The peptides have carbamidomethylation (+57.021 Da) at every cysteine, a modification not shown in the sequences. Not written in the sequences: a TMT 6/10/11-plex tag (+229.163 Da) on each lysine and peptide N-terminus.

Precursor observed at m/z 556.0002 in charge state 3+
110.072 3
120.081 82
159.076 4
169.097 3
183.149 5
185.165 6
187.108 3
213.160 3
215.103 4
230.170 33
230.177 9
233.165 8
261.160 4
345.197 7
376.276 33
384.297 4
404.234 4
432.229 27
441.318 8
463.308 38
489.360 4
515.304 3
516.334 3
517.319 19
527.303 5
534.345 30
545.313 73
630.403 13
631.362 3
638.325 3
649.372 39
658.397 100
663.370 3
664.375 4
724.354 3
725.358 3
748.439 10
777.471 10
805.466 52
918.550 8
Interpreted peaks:
| m/z | ion |
|---|---|
| 376.276 | y1+ |
| 463.308 | y2+ |
| 534.345 | y3+ |
| 649.372 | y4+ |
| 748.439 | y5+ |
| 345.197 | b1+ |
| 432.229 | b2+ |
| 545.313 | b3+ |
| 658.397 | b4+ |
| 805.466 | b5+ |
| 918.550 | b6+ |
| 516.334 | y3-H2O+ |
| 631.362 | y4-H2O+ |
| 527.303 | b3-H2O+ |
| 404.234 | a2+ |
| 517.319 | a3+ |
| 630.403 | a4+ |
| 777.471 | a5+ |
| 159.076 | internal AS |
| 185.165 | internal LV-CO |
| 187.108 | internal VD-CO |
| 213.160 | internal LV |
| 215.103 | internal VD |
| 233.165 | internal IF-CO |
| 261.160 | internal IF |
| 120.081 | imm F |
| 230.170 | whole tag |
Interpretation: DSLIFLVDASK
Assignment confidence: secure, 99%
Competing matches: none in contention
Molecular formula: C71[13C]8H130N14[15N]2O22
Explained intensity: 92%
Backbone bonds with an ion: 10 of 10
Neutral mass: 1664.979 Da
Stretches of unproven order: none

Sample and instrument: Species of origin: Homo sapiens. Experimental condition: run type: fraction series; material: cells; fraction: 7. Proteolysis: trypsin. Fragmentation by HCD; spectra measured on Q Exactive HF.